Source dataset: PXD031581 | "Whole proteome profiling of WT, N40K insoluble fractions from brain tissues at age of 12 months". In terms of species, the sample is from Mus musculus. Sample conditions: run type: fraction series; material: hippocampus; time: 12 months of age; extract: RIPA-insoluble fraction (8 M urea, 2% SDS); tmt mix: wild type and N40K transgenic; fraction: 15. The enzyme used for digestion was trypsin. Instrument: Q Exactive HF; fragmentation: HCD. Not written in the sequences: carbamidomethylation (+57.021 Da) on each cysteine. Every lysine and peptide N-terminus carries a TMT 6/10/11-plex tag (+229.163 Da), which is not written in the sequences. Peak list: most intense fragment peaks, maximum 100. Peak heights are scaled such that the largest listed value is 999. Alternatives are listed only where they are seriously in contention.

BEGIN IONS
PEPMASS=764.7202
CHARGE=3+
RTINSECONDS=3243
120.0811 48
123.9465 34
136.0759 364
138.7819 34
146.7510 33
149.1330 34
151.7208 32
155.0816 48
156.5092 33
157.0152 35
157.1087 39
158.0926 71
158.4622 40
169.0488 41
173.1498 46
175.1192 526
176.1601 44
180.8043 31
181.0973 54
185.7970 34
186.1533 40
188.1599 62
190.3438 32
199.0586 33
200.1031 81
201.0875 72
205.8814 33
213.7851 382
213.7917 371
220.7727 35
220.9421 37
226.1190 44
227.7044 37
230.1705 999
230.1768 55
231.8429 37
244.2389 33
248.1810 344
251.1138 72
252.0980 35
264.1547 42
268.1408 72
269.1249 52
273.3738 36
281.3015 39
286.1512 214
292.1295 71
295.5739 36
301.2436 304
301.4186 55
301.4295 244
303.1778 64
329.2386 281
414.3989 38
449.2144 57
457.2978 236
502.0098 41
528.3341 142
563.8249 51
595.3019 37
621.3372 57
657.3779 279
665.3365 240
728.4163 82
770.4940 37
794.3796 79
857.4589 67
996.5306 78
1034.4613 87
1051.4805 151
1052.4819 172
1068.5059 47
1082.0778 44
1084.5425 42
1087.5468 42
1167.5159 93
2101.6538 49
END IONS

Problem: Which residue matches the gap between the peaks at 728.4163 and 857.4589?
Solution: The spacing of 129.0426 matches glutamate (E), whose residue mass is 129.0426.

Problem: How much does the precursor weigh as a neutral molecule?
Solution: 2291.139 Da, calculated as (m/z − 1.00728) × 3.

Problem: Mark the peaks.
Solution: 136.0759 (immonium Y) | 157.1087 (y1-H2O) | 158.0926 (y1-NH3) | 175.1192 (y1) | 200.1031 (internal QA) | 201.0875 (internal AE) | 230.1705 (tag ion) | 286.1512 (y2-NH3) | 292.1295 (internal QY) | 301.2436 (a1) | 303.1778 (y2) | 329.2386 (b1) | 449.2144 (y3-NH3) | 457.2978 (b2) | 528.3341 (b3) | 563.8249 (b8^2) | 621.3372 (b9^2) | 657.3779 (b4) | 665.3365 (y5) | 728.4163 (b5) | 794.3796 (y6) | 857.4589 (b6) | 996.5306 (b7-NH3) | 1034.4613 (y8-NH3) | 1051.4805 (y8) | 1052.4819 (y8 M+1)

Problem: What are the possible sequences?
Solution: VQAEAERLDQEEAQYQR
Match probability: 0.99